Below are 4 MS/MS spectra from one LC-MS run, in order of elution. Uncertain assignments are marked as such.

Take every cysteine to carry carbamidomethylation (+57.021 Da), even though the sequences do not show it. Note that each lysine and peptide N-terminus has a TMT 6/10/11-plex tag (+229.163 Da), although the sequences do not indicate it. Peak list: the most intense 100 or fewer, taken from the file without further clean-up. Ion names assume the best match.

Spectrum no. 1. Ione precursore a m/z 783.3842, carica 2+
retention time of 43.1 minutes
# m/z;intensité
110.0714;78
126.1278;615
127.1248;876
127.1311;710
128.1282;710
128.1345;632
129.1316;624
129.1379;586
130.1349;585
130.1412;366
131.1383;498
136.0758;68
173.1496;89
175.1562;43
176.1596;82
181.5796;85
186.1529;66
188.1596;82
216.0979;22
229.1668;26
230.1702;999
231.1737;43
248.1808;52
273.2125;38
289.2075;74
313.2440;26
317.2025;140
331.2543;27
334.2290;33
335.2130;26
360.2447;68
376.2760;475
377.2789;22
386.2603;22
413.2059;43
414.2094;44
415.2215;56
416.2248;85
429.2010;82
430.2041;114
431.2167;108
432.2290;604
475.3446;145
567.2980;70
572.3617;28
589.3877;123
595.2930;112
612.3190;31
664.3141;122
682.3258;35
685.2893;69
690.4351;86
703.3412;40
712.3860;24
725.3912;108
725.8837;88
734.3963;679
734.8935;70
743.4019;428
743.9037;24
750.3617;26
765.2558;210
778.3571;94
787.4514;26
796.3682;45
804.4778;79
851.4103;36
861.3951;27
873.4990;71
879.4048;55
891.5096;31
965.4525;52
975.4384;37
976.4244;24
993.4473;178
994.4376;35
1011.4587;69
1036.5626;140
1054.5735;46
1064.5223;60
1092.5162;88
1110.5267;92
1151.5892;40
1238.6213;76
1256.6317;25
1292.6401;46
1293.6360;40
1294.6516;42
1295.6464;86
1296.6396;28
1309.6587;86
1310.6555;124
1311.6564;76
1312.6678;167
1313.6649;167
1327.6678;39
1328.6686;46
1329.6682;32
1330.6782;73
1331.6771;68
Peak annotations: 126.1278 [tag reporter], 127.1248 [tag reporter], 127.1311 [tag reporter], 128.1282 [tag reporter], 128.1345 [tag reporter], 129.1316 [tag reporter], 129.1379 [tag reporter], 130.1349 [tag reporter], 130.1412 [tag reporter], 131.1383 [tag reporter], 136.0758 [imm Y], 230.1702 [cleaved tag], 231.1737 [cleaved tag isotope], 289.2075 [a1], 317.2025 [b1], 376.2760 [y1], 377.2789 [y1 isotope], 432.2290 [b2], 475.3446 [y2], 567.2980 [a3], 572.3617 [y3-17], 589.3877 [y3], 595.2930 [b3], 664.3141 [b4-98], 690.4351 [y4], 734.3963 [precursor-98(2+)], 734.8935 [precursor-98(2+) isotope], 778.3571 [b5-98], 787.4514 [y5-17], 804.4778 [y5], 873.4990 [y6-98], 879.4048 [b6-98], 993.4473 [b7-98], 1036.5626 [y7-98], 1092.5162 [b8-98], 1151.5892 [y8-98]
Peptide matches:
#1 SDYS(+79.97)NTNVK	high, 95%

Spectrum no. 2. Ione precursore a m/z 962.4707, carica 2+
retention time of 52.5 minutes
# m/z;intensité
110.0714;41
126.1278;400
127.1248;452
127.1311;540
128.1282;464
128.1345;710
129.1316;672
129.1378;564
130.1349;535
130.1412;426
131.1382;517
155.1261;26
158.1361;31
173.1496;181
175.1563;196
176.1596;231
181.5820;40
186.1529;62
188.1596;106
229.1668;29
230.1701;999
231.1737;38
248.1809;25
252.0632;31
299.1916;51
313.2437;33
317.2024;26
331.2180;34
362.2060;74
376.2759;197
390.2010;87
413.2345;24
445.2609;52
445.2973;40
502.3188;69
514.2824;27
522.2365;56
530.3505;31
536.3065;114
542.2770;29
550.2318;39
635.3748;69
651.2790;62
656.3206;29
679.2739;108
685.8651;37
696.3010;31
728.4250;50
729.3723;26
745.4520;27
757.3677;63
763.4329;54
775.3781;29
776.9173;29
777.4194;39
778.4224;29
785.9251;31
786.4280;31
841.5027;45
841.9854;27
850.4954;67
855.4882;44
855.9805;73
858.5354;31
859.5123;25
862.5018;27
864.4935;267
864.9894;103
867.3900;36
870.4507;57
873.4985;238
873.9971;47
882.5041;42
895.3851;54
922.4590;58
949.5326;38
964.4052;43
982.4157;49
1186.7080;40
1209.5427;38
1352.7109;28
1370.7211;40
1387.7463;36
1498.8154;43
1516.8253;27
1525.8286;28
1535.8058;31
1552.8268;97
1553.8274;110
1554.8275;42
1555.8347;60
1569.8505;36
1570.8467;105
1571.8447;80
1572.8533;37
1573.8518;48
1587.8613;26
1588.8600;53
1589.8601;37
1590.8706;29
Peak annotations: 126.1278 [tag reporter], 127.1248 [tag reporter], 127.1311 [tag reporter], 128.1282 [tag reporter], 128.1345 [tag reporter], 129.1316 [tag reporter], 129.1378 [tag reporter], 130.1349 [tag reporter], 130.1412 [tag reporter], 131.1382 [tag reporter], 230.1701 [cleaved tag], 231.1737 [cleaved tag isotope], 376.2759 [y1], 413.2345 [b2-98], 445.2973 [y2-98], 502.3188 [y3-98], 542.2770 [b3-98], 656.3206 [b4-98], 745.4520 [y5-98], 757.3677 [b5-98], 858.5354 [y6-98], 870.4507 [b6-98], 1186.7080 [y9-98]
Peptide matches:
#1 S(+79.97)NENTIISRGS(+79.97)K	low, 55%
#2 S(+79.97)NENTIIS(+79.97)RGSK	very low, 30%
These differ only in where the modification sits.

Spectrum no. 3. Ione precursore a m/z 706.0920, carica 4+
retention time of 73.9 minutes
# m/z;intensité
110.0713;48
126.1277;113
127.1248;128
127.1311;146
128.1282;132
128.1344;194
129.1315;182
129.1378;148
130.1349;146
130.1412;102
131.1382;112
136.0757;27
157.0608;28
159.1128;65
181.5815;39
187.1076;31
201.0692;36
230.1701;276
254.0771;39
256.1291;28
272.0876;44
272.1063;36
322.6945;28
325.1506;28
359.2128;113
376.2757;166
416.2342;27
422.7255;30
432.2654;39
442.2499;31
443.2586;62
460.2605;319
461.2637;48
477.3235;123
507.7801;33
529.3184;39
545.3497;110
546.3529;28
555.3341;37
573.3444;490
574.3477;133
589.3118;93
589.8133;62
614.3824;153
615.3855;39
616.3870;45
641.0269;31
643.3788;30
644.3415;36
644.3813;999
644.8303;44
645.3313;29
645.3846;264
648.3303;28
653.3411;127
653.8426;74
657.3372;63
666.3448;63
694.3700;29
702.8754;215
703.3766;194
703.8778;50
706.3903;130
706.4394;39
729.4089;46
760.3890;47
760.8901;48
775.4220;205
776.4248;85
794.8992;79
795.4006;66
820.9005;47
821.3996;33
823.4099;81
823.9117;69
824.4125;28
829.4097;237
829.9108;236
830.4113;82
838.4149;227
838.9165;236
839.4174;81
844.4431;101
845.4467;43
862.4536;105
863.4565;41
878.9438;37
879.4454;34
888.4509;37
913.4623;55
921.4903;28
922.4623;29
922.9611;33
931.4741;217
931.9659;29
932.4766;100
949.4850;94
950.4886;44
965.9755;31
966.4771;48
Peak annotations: 110.0713 [imm H], 126.1277 [tag reporter], 127.1248 [tag reporter], 127.1311 [tag reporter], 128.1282 [tag reporter], 128.1344 [tag reporter], 129.1315 [tag reporter], 129.1378 [tag reporter], 130.1349 [tag reporter], 130.1412 [tag reporter], 131.1382 [tag reporter], 136.0757 [imm Y], 159.1128 [int(SV-28)], 187.1076 [int(SV)], 230.1701 [cleaved tag], 359.2128 [b1], 376.2757 [y1], 432.2654 [a2], 442.2499 [b2-18], 443.2586 [y5(2+)], 460.2605 [b2], 461.2637 [b2 isotope], 477.3235 [y2], 507.7801 [y6(2+)], 545.3497 [a3], 546.3529 [a3 isotope], 555.3341 [b3-18], 573.3444 [b3], 574.3477 [b3 isotope], 589.3118 [y7(2+)], 589.8133 [y7(2+) isotope], 614.3824 [y3], 615.3855 [y3 isotope], 616.3870 [a4], 644.3415 [y8-18(2+)], 644.3813 [b4], 644.8303 [y8-17(2+)], 645.3313 [y8-17(2+) isotope], 645.3846 [b4 isotope], 653.3411 [y8(2+)], 653.8426 [y8(2+) isotope], 702.8754 [y9(2+)], 703.3766 [y9(2+) isotope], 703.8778 [y9(2+) 2nd isotope], 729.4089 [y4], 760.3890 [y10(2+)], 760.8901 [y10(2+) isotope], 775.4220 [b5], 776.4248 [b5 isotope], 794.8992 [y11-98(2+)], 795.4006 [y11-98(2+) isotope], 838.4149 [y12-98(2+)], 838.9165 [y12-98(2+) isotope], 839.4174 [y12-98(2+) 2nd isotope], 844.4431 [b6-18], 845.4467 [b6-18 isotope], 862.4536 [b6], 863.4565 [b6 isotope], 921.4903 [a7], 931.4741 [b7-18], 932.4766 [b7-18 isotope], 949.4850 [b7], 950.4886 [b7 isotope]
Peptide matches:
#1 ETIAMSSVSS(+79.97)DVQYERDHTK	high, 90%
#2 ETIAMSSVS(+79.97)SDVQYERDHTK	very low, 5%
These differ only in where the modification sits.

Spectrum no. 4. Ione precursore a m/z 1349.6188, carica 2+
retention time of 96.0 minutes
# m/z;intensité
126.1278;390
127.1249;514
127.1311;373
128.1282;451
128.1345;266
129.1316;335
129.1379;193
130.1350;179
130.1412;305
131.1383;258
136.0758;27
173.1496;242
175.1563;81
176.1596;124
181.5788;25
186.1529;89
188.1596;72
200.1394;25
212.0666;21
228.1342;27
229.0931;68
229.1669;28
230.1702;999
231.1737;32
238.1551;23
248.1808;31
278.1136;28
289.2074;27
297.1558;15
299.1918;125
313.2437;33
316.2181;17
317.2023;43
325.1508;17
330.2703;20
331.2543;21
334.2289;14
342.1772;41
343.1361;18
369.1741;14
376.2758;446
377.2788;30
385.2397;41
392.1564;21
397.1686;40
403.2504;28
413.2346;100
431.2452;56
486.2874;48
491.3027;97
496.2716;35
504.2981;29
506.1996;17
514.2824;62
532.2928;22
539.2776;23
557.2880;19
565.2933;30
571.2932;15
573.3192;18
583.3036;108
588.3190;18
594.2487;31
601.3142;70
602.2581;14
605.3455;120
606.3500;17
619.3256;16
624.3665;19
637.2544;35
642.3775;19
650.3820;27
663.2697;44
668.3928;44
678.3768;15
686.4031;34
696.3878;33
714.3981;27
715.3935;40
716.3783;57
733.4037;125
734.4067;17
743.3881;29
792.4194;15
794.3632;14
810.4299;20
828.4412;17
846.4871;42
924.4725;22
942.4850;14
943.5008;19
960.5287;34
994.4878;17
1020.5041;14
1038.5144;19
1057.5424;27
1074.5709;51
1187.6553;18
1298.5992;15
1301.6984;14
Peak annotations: 126.1278 [tag reporter], 127.1249 [tag reporter], 127.1311 [tag reporter], 128.1282 [tag reporter], 128.1345 [tag reporter], 129.1316 [tag reporter], 129.1379 [tag reporter], 130.1350 [tag reporter], 130.1412 [tag reporter], 131.1383 [tag reporter], 136.0758 [imm Y], 230.1702 [cleaved tag], 231.1737 [cleaved tag isotope], 342.1772 [int(INN)], 343.1361 [int(NNN)], 369.1741 [a1], 376.2758 [y1], 377.2788 [y1 isotope], 397.1686 [b1], 413.2346 [b2-98], 491.3027 [y2], 514.2824 [b3-98], 588.3190 [y3-17], 594.2487 [b3-18], 601.3142 [b4-98], 605.3455 [y3], 606.3500 [y3 isotope], 714.3981 [b5-98], 715.3935 [y4-18], 716.3783 [y4-17], 733.4037 [y4], 734.4067 [y4 isotope], 794.3632 [b5-18], 828.4412 [b6-98], 846.4871 [y5], 942.4850 [b7-98], 943.5008 [y6-17], 960.5287 [y6], 1057.5424 [y7-17], 1074.5709 [y7], 1187.6553 [y8], 1301.6984 [y9]
Peptide matches:
#1 S(+79.97)NTSINNNY(+79.97)NINNIQNDK	low, 55%
#2 SNTS(+79.97)INNNY(+79.97)NINNIQNDK	very low, 30%
#3 SNT(+79.97)SINNNY(+79.97)NINNIQNDK	very low, 10%
These differ only in where the modification sits.

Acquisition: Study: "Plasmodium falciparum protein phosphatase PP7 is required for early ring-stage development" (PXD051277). The sample was sourced from Plasmodium falciparum 3D7. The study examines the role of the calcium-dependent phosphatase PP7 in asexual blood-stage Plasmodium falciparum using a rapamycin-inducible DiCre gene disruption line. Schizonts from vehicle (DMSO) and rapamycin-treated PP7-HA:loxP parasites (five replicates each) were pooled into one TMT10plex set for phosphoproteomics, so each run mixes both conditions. Sample details: strain: 3D7 DiCre PP7-HA:loxP; material: schizonts (saponin-lysed parasite pellet); medium: RPMI 1640 with Albumax II in human erythrocytes; extract: SMOAC phosphopeptide enrichment, basic reversed-phase fractionation; tmt channels: vehicle (DMSO) vs rapamycin-induced PP7 disruption, 5 each; fraction: fraction 4. The enzyme used for digestion was trypsin. Spectra were recorded on Orbitrap Eclipse using HCD fragmentation.